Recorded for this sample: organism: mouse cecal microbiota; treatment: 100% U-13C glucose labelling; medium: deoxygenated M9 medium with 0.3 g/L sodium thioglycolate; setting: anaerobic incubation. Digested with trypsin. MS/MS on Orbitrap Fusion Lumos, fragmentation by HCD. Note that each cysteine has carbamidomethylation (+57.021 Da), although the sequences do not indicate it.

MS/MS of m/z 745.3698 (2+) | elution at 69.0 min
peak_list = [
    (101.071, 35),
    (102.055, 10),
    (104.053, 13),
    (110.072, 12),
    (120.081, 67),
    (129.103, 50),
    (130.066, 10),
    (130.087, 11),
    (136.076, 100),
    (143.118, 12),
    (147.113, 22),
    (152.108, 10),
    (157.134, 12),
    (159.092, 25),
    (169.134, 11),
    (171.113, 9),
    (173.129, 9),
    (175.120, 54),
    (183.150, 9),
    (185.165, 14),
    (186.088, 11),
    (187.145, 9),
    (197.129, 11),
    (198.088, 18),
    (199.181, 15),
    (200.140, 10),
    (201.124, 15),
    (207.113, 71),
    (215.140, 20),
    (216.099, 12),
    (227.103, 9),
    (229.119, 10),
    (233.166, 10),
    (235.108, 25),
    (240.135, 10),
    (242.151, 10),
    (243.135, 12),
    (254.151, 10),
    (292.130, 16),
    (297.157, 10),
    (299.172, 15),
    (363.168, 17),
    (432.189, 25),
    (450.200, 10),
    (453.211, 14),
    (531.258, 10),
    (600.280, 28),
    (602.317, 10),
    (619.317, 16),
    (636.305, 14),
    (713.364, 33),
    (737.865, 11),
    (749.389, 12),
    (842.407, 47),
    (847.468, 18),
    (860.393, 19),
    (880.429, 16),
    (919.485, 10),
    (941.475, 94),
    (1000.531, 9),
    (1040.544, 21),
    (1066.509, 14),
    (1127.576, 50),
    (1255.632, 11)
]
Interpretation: AYQSVVELFYDR
Est. probability: 0.99
Precursor mass error: +0.1 ppm
Explained intensity: 63%
Bonds covered: 9 of 11
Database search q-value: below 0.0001
Measured neutral mass: 1488.725 Da
Residues the ladder does not order: A1-Y2, Y10-D11
Fragment assignments: 101.071 [Imm-Q]; 102.055 [Imm-E]; 120.081 [Imm-F]; 136.076 [Imm-Y]; 175.120 [y1]; 198.088 [QS-H2O internal]; 201.124 [VE-CO internal]; 207.113 [a2]; 215.140 [EL-CO internal]; 216.099 [QS internal]; 229.119 [VE internal]; 235.108 [b2]; 243.135 [EL internal]; 292.130 [YQ internal]; 363.168 [b3]; 432.189 [b4-H2O]; 450.200 [b4]; 453.211 [y3]; 531.258 [b5-H2O]; 600.280 [y4]; 619.317 [y10-H2O²⁺]; 713.364 [y5]; 842.407 [y6]; 941.475 [y7]; 1040.544 [y8]; 1127.576 [y9]; 1255.632 [y10]